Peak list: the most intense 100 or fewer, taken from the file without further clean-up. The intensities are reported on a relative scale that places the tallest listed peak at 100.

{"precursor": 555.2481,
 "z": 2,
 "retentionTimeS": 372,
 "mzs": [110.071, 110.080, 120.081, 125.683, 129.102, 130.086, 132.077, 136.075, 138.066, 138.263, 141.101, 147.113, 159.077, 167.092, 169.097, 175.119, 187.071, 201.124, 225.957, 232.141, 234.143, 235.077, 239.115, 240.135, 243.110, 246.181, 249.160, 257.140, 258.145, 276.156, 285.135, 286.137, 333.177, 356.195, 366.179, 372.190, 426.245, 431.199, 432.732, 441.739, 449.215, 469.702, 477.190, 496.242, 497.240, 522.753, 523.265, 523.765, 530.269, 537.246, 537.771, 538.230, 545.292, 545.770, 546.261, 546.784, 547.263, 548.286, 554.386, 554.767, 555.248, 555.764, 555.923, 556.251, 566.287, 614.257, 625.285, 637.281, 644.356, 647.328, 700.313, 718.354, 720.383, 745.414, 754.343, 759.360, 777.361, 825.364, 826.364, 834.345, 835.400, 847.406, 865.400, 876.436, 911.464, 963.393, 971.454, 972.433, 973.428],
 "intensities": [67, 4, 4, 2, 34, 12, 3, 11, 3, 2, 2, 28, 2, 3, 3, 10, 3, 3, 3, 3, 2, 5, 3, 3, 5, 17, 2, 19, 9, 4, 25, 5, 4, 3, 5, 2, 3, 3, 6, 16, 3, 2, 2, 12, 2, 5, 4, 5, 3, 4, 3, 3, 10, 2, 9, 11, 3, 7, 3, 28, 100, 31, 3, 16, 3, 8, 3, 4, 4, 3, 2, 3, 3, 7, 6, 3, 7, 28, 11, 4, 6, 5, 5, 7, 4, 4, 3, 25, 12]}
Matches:
1. HFAEEYGEK [99%]
Mods: none | Chemical formula: C50H68N12O17 | Precursor error: -0.8 ppm | Backbone bonds with an ion: 7 of 8 | Measured neutral mass: 1108.482 Da
Fragment assignments: y1+ at 147.113; y2+ at 276.156; y3+ at 333.177; y4+ at 496.242; y5+ at 625.285; y7+ at 825.364; y8+ at 972.433; b2+ at 285.135; b4++ at 243.110; b5+ at 614.257; b7+ at 834.345; b8+ at 963.393; y1-H2O+ at 129.102; y1-NH3+ at 130.086; y2-H2O+ at 258.145; a2+ at 257.140; prec++ at 555.248; internal GE-CO at 159.077; internal GE at 187.071; H immonium at 110.071; F immonium at 120.081; Y immonium at 136.075; b2+ isotope at 286.137; y7+ isotope at 826.364; y8+ isotope at 973.428

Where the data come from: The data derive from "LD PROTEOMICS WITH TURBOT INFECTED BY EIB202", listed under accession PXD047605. Organism of origin: Scophthalmus maximus. Digestion of the proteins employed trypsin. Instrument used: Q Exactive HF. Fragmentation used: HCD.